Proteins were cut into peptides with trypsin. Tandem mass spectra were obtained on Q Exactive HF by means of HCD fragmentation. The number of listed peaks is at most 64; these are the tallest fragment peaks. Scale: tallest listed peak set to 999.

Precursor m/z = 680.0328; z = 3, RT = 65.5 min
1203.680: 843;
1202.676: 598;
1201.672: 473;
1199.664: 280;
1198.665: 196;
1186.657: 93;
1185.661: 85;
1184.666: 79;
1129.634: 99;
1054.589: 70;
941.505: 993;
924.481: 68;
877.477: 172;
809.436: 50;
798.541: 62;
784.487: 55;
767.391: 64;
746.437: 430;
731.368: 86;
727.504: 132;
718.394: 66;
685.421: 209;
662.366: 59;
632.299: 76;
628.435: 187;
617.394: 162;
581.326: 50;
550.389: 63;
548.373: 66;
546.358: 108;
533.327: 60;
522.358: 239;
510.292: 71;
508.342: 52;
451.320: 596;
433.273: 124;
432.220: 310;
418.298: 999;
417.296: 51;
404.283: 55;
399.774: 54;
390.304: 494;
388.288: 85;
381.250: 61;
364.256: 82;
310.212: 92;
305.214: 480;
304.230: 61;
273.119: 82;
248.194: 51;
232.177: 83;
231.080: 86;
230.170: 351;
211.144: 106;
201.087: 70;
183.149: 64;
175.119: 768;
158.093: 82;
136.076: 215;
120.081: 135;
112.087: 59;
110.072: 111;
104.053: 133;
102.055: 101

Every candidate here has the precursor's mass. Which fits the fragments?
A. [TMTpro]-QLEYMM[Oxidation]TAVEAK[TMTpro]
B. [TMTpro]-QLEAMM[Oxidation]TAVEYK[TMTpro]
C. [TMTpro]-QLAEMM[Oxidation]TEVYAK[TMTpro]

It is C, [TMTpro]-QLAEMM[Oxidation]TEVYAK[TMTpro]. Looking at matched b and y ions, we get 4 for A, 5 for B and 9 for C.

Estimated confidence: confident, 98%
Fragment assignments: y1 +K[TMTpro] (451.320); y2 +A (522.358); y3 +Y (685.421); y4 +V (784.487); b1 +[TMTpro]-Q (433.273); b2 +L (546.358); b3 +A (617.394); b4 +E (746.437); b5 +M (877.477); imm. E (102.055); imm. M (104.053); imm. Y (136.076); cleaved tag (305.214)
Further peaks fit a co-eluting peptide: [TMTpro]-LPLVAEAADR, charge 2, m/z 679.90; its peaks: y1 (175.119); y4 (432.220); b3 (628.435); y6 (632.299); b4 (727.504); y7 (731.368); b5 (798.541); y9 (941.505)